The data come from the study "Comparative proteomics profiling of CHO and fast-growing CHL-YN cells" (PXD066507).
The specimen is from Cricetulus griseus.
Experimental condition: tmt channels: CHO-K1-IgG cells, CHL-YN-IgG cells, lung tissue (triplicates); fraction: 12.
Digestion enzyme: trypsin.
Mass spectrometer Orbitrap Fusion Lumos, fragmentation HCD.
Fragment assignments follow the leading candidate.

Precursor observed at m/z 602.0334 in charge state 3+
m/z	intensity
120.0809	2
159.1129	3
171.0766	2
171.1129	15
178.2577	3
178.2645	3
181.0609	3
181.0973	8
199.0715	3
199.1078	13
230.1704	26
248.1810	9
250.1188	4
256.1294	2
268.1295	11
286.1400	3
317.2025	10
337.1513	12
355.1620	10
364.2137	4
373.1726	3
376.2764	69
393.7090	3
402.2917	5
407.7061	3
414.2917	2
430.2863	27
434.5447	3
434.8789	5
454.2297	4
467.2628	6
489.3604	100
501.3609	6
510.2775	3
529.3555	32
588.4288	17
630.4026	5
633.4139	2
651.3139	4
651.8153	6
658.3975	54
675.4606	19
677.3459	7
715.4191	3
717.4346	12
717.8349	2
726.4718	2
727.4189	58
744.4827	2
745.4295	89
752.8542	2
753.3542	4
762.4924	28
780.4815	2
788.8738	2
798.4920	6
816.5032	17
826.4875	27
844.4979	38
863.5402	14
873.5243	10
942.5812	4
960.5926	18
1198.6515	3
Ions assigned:
* 171.11 = int(PT-CO)
* 181.10 = int(PT-H2O)
* 199.11 = int(PT)
* 230.17 = intact tag
* 268.13 = int(PTS-H2O)
* 286.14 = int(PTS)
* 317.20 = b1
* 373.17 = int(PTSS)
* 376.28 = y1
* 402.29 = a2
* 430.29 = b2
* 489.36 = y2
* 501.36 = a3
* 529.36 = b3
* 588.43 = y3
* 630.40 = a4
* 658.40 = b4
* 675.46 = y4
* 717.43 = a5
* 727.42 = b5-H2O
* 744.48 = y5-H2O
* 745.43 = b5
* 762.49 = y5
* 816.50 = a6
* 826.49 = b6-H2O
* 844.50 = b6
* 863.54 = y6
* 942.58 = y7-H2O
* 960.59 = y7
* 1198.65 = b10-H2O
Peptide: (tmt)-SLVESVPTSSVIK(tmt) 99%
Mods: a TMT 6/10/11-plex tag on the N-terminus and a TMT 6/10/11-plex tag on K13
Molecular formula: C75[13C]8H144N16[15N]2O25
Mass error: +1.4 ppm
Order not shown by the fragments: none